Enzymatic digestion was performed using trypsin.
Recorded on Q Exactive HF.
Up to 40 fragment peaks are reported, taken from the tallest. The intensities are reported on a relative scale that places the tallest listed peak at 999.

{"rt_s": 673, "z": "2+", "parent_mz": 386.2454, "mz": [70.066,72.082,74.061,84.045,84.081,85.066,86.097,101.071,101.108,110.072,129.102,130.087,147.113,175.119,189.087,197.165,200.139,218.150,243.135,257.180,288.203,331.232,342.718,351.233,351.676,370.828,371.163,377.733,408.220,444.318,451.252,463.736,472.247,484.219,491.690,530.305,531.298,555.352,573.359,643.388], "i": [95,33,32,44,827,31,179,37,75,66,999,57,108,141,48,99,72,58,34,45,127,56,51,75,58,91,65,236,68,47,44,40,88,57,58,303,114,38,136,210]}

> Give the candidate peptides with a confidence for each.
{"KLNAVAR": 0.95}

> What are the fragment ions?
84.081 = imm K-NH3; 530.305 = y5; 377.733 = parent-NH3++; 643.388 = y6; 86.097 = imm L/I; 175.119 = y1; 101.108 = a1; 72.082 = imm V

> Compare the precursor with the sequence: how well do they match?
Taking 386.2454 as the calculated m/z, the error equals 0.0 ppm.

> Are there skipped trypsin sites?
1, on the C-terminal side of K1.